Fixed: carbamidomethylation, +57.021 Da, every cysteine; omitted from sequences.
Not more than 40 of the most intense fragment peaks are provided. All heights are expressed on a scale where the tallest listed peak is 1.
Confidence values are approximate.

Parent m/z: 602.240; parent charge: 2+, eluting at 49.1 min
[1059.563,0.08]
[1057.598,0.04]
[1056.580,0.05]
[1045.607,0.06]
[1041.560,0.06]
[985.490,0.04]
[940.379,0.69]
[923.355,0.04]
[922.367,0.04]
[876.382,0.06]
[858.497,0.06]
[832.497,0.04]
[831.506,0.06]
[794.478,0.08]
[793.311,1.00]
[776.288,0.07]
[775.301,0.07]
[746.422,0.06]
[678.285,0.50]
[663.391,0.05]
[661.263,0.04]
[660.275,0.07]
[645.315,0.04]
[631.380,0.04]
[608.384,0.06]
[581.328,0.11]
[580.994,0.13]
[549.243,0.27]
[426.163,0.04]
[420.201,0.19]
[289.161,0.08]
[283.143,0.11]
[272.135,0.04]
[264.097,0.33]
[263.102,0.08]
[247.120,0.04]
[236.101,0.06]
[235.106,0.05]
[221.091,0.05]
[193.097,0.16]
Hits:
#1 [+43.0058]-GYFDEEMNR - 99%
Monoisotopic mass: 1202.4662 Da
Backbone bonds with an ion: 6 of 8
Neutral mass: 1202.465 Da
Order not shown by the fragments: G1-Y2, N8-R9
Annotated peaks: 793.311 y6, 940.379 y7, 678.285 y5, 264.097 b2, 549.243 y4, 420.201 y3, 289.161 y2, 263.102 int(FD), 660.275 y5-H2O, 775.301 y6-H2O, 776.288 y6-NH3, 236.101 a2, 235.106 int(FD-CO), 923.355 y7-NH3, 426.163 int(YFD), 272.135 y2-NH3, 922.367 y7-H2O, 661.263 y5-NH3

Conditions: Species of origin: Homo sapiens. Recorded for this sample: strain: BT-474; material: cultured breast cancer cells; extract: full proteome, hydrophilic strong anion exchange fractionation; fraction: 23. Digestion enzyme: trypsin. Spectra were acquired by HCD fragmentation.